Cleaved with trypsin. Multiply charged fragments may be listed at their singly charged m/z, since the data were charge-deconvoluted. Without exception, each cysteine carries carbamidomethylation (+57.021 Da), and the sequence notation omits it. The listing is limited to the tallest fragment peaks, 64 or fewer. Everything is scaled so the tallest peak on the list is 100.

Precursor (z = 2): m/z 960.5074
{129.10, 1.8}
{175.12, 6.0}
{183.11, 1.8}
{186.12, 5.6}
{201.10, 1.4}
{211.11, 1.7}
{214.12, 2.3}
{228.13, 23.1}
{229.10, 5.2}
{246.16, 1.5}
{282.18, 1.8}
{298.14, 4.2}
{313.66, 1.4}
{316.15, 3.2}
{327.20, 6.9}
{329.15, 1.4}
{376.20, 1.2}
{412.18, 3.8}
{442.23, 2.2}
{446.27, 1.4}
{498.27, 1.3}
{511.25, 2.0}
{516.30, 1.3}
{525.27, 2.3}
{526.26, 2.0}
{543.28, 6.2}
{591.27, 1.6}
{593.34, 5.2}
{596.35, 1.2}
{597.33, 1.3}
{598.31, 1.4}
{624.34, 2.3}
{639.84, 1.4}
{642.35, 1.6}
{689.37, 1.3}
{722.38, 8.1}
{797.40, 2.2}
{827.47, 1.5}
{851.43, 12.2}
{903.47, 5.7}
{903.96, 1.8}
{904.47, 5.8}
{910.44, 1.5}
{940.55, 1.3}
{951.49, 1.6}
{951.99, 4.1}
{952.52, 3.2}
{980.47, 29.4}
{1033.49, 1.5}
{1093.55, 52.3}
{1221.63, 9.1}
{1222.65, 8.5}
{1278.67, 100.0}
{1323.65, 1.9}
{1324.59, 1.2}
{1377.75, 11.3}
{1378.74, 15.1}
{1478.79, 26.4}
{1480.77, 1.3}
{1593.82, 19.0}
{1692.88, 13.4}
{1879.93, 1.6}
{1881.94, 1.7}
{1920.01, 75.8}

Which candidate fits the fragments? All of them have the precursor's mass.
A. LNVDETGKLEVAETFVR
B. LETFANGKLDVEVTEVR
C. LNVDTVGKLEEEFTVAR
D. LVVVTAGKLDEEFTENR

It's C: LNVDTVGKLEEEFTVAR. b and y ions matched: 11 for A, 2 for B, 24 for C and 2 for D.

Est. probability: 0.99
Peak identities: 1278.67 [y11], 1920.01 [prec], 1093.55 [y9], 980.47 [y8], 1478.79 [y13], 228.13 [b2], 1593.82 [y14], 1692.88 [y15], 851.43 [y7], 1377.75 [y12], 722.38 [y6], 327.20 [b3], 543.28 [b5], 175.12 [y1], 186.12 [internal GK], 593.34 [y5], 298.14 [internal VDT-H2O], 951.99 [prec-NH3^2+], 316.15 [internal VDT], 624.34 [b6-H2O], 214.12 [internal NV], 525.27 [b5-H2O], 442.23 [b4], 797.40 [y14^2+], 526.26 [b5-NH3], 903.96 [y16^2+], 211.11 [b2-NH3], 951.49 [prec-H2O^2+], 642.35 [b6], 827.47 [b8], 246.16 [y2], 446.27 [y4], 639.84 [y11^2+], 329.15 [internal NVD], 940.55 [b9], 689.37 [y12^2+]